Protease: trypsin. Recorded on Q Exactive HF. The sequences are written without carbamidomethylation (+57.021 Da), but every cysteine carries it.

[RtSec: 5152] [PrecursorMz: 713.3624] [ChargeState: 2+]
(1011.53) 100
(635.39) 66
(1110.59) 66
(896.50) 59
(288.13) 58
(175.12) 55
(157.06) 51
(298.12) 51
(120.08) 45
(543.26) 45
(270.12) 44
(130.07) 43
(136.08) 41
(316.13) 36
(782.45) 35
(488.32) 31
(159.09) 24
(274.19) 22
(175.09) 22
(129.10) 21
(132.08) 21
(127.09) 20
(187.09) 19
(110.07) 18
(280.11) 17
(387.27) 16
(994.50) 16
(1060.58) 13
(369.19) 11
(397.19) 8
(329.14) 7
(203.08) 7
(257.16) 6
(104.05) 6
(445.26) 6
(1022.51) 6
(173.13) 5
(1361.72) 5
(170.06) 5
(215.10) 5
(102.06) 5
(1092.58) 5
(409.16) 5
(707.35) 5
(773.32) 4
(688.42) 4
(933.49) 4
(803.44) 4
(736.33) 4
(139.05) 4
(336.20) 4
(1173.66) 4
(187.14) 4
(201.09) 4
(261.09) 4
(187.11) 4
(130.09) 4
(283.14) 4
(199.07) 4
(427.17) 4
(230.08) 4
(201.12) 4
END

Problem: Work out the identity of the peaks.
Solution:
ion	m/z
y(1)	175.12
y(2)	274.19
y(3)	387.27
y(4)	488.32
y(5)	635.39
y(6)	782.45
y(7)	896.50
y(8)	1011.53
y(9)	1110.59
b(2)	316.13
y(2)-NH3	257.16
y(8)-NH3	994.50
y(9)-H2O	1092.58
b(2)-H2O	298.12
b(3)-H2O	397.19
b(6)-H2O	773.32
a(1)	102.06
a(2)	288.13
VD-CO internal	187.11
VD internal	215.10
DN internal	230.08
VDN internal	329.14
imm. F	120.08
imm. W	159.09

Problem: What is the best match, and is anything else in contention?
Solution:
1. EWVDNFFTIVR, 99%